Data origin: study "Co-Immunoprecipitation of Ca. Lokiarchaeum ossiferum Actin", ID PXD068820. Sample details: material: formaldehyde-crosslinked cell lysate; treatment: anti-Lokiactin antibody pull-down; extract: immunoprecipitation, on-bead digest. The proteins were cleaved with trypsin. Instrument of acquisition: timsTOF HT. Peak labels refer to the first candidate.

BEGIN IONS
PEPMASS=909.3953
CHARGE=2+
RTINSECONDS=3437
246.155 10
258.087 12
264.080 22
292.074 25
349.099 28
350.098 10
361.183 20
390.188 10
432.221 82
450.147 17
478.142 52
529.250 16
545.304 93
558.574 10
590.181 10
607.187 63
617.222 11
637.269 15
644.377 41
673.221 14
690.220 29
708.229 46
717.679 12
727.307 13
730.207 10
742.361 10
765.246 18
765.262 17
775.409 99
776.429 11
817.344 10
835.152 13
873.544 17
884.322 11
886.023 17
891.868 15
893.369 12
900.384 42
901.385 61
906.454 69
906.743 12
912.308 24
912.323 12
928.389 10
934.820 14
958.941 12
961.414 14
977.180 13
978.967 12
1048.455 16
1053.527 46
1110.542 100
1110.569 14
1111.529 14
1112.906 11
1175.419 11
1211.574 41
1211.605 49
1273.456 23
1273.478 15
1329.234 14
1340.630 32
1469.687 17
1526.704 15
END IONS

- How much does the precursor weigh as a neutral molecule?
  1816.776 Da, i.e. (m/z − 1.00728) × 2.

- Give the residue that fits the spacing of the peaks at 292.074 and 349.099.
  The spacing comes out at 57.025. That corresponds to glycine (G), residue mass 57.021.

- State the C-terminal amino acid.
  The residue is arginine (R).

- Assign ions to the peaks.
  y2	246.155
y3	361.183
y4	432.221
y5	545.304
y6	644.377
y7	775.409
y8	906.454
y9	1053.527
y10	1110.542
y11	1211.605
y12	1340.630
y13	1469.687
y14	1526.704
b2	292.074
b3	349.099
b4	478.142
b5	607.187
b6	708.229
b7	765.246
b8	912.323
b11	1273.478
b6-H2O	690.220
a2	264.080
a4	450.147
a8	884.322
prec-H2O²⁺	900.384

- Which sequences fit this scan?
  - C[+57.0215]MGEETGFMMVIADAR | firm

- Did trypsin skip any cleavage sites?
  No site was missed.

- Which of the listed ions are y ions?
  y2, y3, y4, y5, y6, y7, y8, y9, y10, y11, y12, y13 and y14.